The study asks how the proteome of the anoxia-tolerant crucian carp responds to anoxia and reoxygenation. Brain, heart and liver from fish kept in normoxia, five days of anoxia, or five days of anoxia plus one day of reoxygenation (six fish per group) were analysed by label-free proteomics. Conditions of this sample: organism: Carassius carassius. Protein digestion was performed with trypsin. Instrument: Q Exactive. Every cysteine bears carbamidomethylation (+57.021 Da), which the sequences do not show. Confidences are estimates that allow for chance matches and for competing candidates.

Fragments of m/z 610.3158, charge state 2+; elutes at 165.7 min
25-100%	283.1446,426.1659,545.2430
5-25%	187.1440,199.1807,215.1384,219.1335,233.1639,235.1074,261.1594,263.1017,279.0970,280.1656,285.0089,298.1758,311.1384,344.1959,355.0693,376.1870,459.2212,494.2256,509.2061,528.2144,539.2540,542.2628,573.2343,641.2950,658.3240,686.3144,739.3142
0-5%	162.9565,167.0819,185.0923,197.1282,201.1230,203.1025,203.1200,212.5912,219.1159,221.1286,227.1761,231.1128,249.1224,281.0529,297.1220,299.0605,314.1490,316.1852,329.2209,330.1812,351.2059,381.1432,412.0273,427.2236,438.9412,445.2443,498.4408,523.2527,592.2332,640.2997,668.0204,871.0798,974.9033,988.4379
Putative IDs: {"FYDFITTILS": 0.99}
Monoisotopic mass: 1218.6172 Da
Precursor error: -0.2 ppm
Intensity explained: 43%
Backbone bonds with an ion: 5 of 9
Measured neutral mass: 1218.617 Da
Order not shown by the fragments: F1-Y2, T6-I8, L9-S10
Peak assignments: y2 +LS = 219.1335; b2 +FY = 311.1384; b3 +D = 426.1659; b4 +F = 573.2343; b5 +I = 686.3144; y2-H2O = 201.1230; a2 = 283.1446; a5 = 658.3240; int. ITT-H2O = 298.1758; int. ITT = 316.1852; int. DFI = 376.1870